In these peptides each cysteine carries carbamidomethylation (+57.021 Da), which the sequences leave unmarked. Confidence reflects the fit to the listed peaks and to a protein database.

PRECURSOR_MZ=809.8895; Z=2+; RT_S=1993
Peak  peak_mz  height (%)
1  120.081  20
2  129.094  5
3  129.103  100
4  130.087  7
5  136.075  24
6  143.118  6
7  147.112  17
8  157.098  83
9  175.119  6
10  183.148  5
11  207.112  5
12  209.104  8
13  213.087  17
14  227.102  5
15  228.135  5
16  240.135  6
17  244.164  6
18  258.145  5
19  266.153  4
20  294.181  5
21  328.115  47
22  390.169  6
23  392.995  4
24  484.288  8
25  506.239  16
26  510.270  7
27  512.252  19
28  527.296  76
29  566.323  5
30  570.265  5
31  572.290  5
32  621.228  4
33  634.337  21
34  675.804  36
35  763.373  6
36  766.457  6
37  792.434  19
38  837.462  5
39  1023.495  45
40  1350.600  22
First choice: (ac)-LLPDDPYEKACQK (confident)
Modifications: acetylation on the N-terminus
Elemental formula: C71H111N17O24S
Monoisotopic mass: 1617.7709 Da
Error: -4.0 ppm
Matched intensity: 53%
Protein: Glutathione S-transferase omega-1 (GSTO1, P78417)
Position in protein: 102-114
Residues whose order the peaks leave open: L1-L2, P3-D5, P6-Y7, A10-Q12
Assignments: 147.112: y1, 506.239: y4, 634.337: y5, 763.373: y6, 1023.495: y8, 512.252: y8²⁺, 1350.600: y11, 675.804: y11²⁺, 129.103: y1-H2O, 130.087: y1-NH3, 258.145: y2-NH3, 328.115: internal PDD, 390.169: internal PYE, 136.075: imm. Y

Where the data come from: Derived from Homo sapiens. Experimental condition: material: lung tissue; clinical group: adjacent non-tumor lung; method: label-free LC-MS/MS, Q Exactive, basic reversed-phase fractionation; fraction: bRPLC fraction 08. The digestion used trypsin. Fragmentation | HCD.